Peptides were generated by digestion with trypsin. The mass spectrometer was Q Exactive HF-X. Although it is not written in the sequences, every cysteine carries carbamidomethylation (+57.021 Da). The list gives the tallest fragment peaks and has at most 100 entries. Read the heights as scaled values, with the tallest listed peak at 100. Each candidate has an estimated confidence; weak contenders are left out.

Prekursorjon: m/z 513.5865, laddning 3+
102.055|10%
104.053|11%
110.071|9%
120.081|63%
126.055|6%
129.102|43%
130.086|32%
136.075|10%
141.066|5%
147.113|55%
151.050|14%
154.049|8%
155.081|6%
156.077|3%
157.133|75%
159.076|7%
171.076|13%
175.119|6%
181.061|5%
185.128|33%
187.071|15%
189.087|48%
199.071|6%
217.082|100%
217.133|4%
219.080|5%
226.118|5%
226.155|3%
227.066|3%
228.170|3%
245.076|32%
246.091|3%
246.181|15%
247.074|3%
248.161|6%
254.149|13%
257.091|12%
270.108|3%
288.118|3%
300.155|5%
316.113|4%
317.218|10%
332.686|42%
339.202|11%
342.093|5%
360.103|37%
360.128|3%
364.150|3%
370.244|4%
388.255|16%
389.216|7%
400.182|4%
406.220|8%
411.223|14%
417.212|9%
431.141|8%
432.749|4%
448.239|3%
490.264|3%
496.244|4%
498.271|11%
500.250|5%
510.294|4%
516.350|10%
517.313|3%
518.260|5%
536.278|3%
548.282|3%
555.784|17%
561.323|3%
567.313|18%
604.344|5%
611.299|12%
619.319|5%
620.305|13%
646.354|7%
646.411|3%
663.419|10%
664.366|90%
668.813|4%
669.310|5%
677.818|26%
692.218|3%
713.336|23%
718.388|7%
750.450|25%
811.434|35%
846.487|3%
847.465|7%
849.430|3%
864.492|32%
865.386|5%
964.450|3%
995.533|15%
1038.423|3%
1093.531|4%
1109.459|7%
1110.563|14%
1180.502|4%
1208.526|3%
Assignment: LADEDMNSFKAAVK - 0.99
Modified residues: none
Chemical formula: C66H107N17O23S
Calculated mass: 1537.7446 Da
Matched intensity: 54%
Backbone bonds with an ion: 13 of 13
Marked peaks: {"147.113": "y1", "246.181": "y2", "317.218": "y3", "388.255": "y4", "516.350": "y5", "663.419": "y6", "750.450": "y7", "864.492": "y8", "432.749": "y8++", "995.533": "y9", "498.271": "y9++", "1110.563": "y10", "555.784": "y10++", "620.305": "y11++", "677.818": "y12++", "713.336": "y13++", "185.128": "b2", "300.155": "b3", "129.102": "y1-H2O", "130.086": "y1-NH3", "228.170": "y2-H2O", "370.244": "y4-H2O", "846.487": "y8-H2O", "847.465": "y8-NH3", "1093.531": "y10-NH3", "611.299": "y11-H2O++", "668.813": "y12-H2O++", "669.310": "y12-NH3++", "157.133": "a2", "159.076": "AD-CO internal", "187.071": "AD internal", "219.080": "DM-CO internal", "227.066": "DE-H2O internal", "245.076": "DE internal", "246.091": "MN internal", "247.074": "DM internal", "316.113": "ADE internal", "342.093": "DED-H2O internal", "360.103": "DED internal", "431.141": "ADED internal", "102.055": "imm E", "104.053": "imm M", "120.081": "imm F"}
Probable co-eluting peptide: SEFPGVYTK, charge 2, m/z 514.26; its peaks: b2 217.082, y2 248.161, b3 364.150, y3 411.223, y4 510.294, y5 567.313, y6 664.366, y7 811.434